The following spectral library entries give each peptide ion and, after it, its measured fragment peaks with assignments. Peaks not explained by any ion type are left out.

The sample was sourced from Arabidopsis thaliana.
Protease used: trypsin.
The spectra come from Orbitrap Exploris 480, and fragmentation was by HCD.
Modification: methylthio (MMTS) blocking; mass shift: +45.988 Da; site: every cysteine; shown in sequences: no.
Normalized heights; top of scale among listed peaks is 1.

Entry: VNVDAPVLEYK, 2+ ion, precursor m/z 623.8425
129.103 = 0.39 <y1-18>
130.087 = 0.32 <y1-17>
147.113 = 0.87 <y1>
186.124 = 0.35 <a2>
197.093 = 0.20 <b2-17>
214.119 = 1.00 <b2>
310.177 = 0.19 <y2>
552.304 = 0.20 <y4>
748.425 = 0.58 <y6>
819.463 = 0.35 <y7>
1033.558 = 0.35 <y9>
ID confidence: fairly high

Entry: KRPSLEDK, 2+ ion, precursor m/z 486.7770
129.103 = 0.61 <y1-18>
130.087 = 0.50 <y1-17>
147.113 = 0.50 <y1>
262.141 = 0.97 <y2>
268.177 = 0.28 <b2-17>
285.204 = 0.25 <b2>
373.173 = 0.23 <y3-18>
391.182 = 0.17 <y3>
413.727 = 0.21 <b7^2>
478.267 = 0.36 <prec-17^2>
554.378 = 0.25 <a5>
582.368 = 0.19 <b5>
683.424 = 0.35 <a6>
688.348 = 0.25 <y6>
711.417 = 1.00 <b6>
826.442 = 0.92 <b7>
844.450 = 0.26 <y7>
ID confidence: high

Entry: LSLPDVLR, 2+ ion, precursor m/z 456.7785
173.129 = 0.16 <a2>
175.119 = 0.17 <y1>
183.114 = 0.06 <b2-18>
201.124 = 0.14 <b2>
271.176 = 0.03 <y2-17>
296.198 = 0.06 <b3-18>
300.180 = 0.29 <y5^2>
387.272 = 0.18 <y3>
502.299 = 0.11 <y4>
582.328 = 0.05 <y5-17>
599.353 = 1.00 <y5>
712.441 = 0.17 <y6>
799.469 = 0.28 <y7>
ID confidence: high